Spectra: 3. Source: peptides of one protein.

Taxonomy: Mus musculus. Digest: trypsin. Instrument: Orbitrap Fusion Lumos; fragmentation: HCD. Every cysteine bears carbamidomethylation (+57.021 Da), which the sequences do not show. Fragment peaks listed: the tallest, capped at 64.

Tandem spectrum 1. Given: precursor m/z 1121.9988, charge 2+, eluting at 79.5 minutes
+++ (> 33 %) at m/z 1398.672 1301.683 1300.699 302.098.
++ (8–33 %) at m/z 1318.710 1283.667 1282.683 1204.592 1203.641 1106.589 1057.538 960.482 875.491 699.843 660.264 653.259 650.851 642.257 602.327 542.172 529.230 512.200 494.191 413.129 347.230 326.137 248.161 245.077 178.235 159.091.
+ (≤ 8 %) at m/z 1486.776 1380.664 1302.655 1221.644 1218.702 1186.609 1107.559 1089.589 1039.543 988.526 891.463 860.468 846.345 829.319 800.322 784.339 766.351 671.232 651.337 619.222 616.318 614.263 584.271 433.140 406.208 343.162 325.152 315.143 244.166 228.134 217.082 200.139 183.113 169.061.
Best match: [-17.0265]-QVDEGM[+15.9949]WPPPNNLLNQS[+79.9663]PK, 99%
Fragment assignments: 159.091: immonium W; 183.113: a(2); 200.139: internal NL-28; 217.082: internal DE-28; 228.134: internal NL; 244.166: y(2); 245.077: internal DE; 302.098: internal DEG; 326.137: b(3); 406.208: internal PPPN; 494.191: b(5)-18; 512.200: b(5); 602.327: y(11)-98^2+; 650.851: y(12)-98^2+; 653.259: y(5); 699.843: y(12)^2+; 766.351: y(6); 1106.589: y(10)-98; 1203.641: y(11)-98; 1204.592: y(10); 1300.699: y(12)-98; 1380.664: y(12)-18; 1398.672: y(12); 1486.776: y(13)-98

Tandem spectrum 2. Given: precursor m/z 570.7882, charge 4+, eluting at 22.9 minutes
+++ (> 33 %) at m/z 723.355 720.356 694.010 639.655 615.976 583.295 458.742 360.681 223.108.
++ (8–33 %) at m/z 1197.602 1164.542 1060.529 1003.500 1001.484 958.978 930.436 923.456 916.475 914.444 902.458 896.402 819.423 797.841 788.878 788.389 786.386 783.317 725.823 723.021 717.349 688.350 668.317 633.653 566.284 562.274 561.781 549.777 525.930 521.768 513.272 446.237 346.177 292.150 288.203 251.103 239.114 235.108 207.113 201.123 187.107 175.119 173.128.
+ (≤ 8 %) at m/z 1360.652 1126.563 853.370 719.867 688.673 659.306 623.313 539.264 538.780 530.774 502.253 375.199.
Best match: LSYAGGRPPSYAGSPVHHAAER, 99%
Fragment assignments: 173.128: a(2); 175.119: y(1); 201.123: b(2); 207.113: internal YA-28; 223.108: internal SY-28; 235.108: internal YA; 251.103: internal SY; 292.150: y(5)^2+; 346.177: b(3)-18; 360.681: y(6)^2+; 375.199: y(3); 446.237: y(4); 458.742: y(8)^2+; 502.253: y(9)^2+; 521.768: y(10)-18^2+; 525.930: y(15)^3+; 530.774: y(10)^2+; 566.284: y(11)^2+; 583.295: y(5); 615.976: y(18)^3+; 639.655: y(19)^3+; 688.350: b(7)-17; 694.010: y(20)^3+; 720.356: y(6); 723.021: y(21)^3+; 723.355: y(21)^3+ isotope; 788.389: y(15)^2+; 819.423: y(7); 916.475: y(8); 923.456: y(18)^2+; 958.978: y(19)^2+; 1003.500: y(9); 1060.529: y(10)

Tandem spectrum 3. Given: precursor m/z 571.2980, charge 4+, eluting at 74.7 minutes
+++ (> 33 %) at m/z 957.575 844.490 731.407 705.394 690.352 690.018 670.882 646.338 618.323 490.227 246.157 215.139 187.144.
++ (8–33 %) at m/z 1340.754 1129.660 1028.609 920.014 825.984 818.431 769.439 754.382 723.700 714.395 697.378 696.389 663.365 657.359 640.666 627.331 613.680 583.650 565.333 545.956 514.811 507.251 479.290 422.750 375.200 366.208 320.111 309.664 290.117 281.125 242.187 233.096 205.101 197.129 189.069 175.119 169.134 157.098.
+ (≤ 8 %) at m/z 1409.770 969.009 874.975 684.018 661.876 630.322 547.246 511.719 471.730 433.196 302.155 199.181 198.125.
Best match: LTMGMLKS[+79.9663]PNTAILIKDEAR, 99%
Fragment assignments: 175.119: y(1); 187.144: a(2); 189.069: internal MG; 197.129: b(2)-18; 205.101: internal TM-28; 215.139: b(2); 233.096: internal TM; 242.187: internal LK; 246.157: y(2); 290.117: internal TMG; 302.155: internal GML; 309.664: y(5)^2+; 320.111: internal MGM; 366.208: y(6)^2+; 375.200: y(3); 422.750: y(7)^2+; 433.196: internal MGML; 479.290: y(8)^2+; 490.227: y(4); 514.811: y(9)^2+; 545.956: y(14)^3+; 565.333: y(10)^2+; 583.650: y(15)^3+; 618.323: y(5); 627.331: y(16)^3+; 646.338: y(17)^3+; 661.876: y(12)-18^2+; 670.882: y(12)^2+; 690.018: y(18)^3+; 690.352: y(18)^3+ isotope; 705.394: y(13)-98^2+; 723.700: y(19)^3+; 731.407: y(6); 754.382: y(13)^2+; 769.439: y(14)-98^2+; 818.431: y(14)^2+; 825.984: y(15)-98^2+; 844.490: y(7); 874.975: y(15)^2+; 920.014: y(17)-98^2+; 957.575: y(8); 969.009: y(17)^2+; 1028.609: y(9); 1129.660: y(10); 1340.754: y(12); 1409.770: y(13)-98

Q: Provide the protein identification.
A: SRC kinase signaling inhibitor 1 (Srcin1, Q9QWI6).

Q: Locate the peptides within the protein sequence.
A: LTMGMLKSPNTAILIKDEAR (286-305), LSYAGGRPPSYAGSPVHHAAER (398-419), QVDEGMWPPPNNLLNQSPK (895-913).

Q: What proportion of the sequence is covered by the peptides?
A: Coverage by residue: 61 of 1250 (5%).